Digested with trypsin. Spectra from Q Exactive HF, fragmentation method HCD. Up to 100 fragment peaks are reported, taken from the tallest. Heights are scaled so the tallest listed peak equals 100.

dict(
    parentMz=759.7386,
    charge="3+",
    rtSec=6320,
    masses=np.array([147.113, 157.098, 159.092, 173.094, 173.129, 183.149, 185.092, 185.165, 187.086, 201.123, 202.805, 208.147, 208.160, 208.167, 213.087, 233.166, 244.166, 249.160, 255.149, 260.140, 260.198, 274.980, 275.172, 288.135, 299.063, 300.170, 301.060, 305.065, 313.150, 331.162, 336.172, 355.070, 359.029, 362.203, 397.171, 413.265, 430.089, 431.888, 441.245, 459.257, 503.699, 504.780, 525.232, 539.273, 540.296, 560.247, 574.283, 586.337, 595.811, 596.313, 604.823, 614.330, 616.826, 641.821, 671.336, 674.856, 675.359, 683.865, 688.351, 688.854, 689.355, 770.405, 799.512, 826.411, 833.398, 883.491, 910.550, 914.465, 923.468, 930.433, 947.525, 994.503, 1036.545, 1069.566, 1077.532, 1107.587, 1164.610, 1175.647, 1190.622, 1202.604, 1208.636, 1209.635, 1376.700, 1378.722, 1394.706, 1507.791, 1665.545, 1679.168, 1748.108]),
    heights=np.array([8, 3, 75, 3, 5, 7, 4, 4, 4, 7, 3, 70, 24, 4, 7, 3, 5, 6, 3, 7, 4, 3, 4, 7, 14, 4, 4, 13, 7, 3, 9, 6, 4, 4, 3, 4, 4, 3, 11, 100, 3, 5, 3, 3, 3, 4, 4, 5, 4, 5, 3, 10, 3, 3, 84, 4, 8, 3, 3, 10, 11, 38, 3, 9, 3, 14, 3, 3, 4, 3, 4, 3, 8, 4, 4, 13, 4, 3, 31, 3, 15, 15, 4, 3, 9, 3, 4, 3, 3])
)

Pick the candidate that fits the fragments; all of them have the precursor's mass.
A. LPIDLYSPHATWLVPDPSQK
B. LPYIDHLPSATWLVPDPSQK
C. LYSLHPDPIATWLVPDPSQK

Candidate C. Matched b and y ions by option: 17 for A, 16 for B and 19 for C.

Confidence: firm, 98%
Identified fragments:
* 147.113 = y1
* 157.098 = int. PS-28
* 159.092 = immonium W
* 173.094 = y3-17^2+
* 173.129 = int. SL-28
* 185.092 = int. PS
* 201.123 = int. SL
* 213.087 = int. PD
* 249.160 = a2
* 260.140 = int. TW-28
* 275.172 = y2
* 288.135 = int. TW
* 300.170 = int. WL
* 313.150 = int. PSQ
* 336.172 = y6^2+
* 362.203 = y3
* 397.171 = int. PDPS
* 441.245 = y4-18
* 459.257 = y4
* 525.232 = int. PDPSQ
* 574.283 = y5
* 586.337 = a5
* 595.811 = b11-18^2+
* 596.313 = b5-18
* 604.823 = b11^2+
* 614.330 = b5
* 671.336 = y6
* 688.854 = b12-18^2+
* 689.355 = b12-18^2+ iso1
* 770.405 = y7
* 826.411 = b7
* 883.491 = y8
* 923.468 = b8
* 1036.545 = b9
* 1069.566 = y9
* 1107.587 = b10
* 1190.622 = b11-18
* 1208.636 = b11
* 1209.635 = b11 iso1
* 1376.700 = b12-18
* 1394.706 = b12
* 1507.791 = b13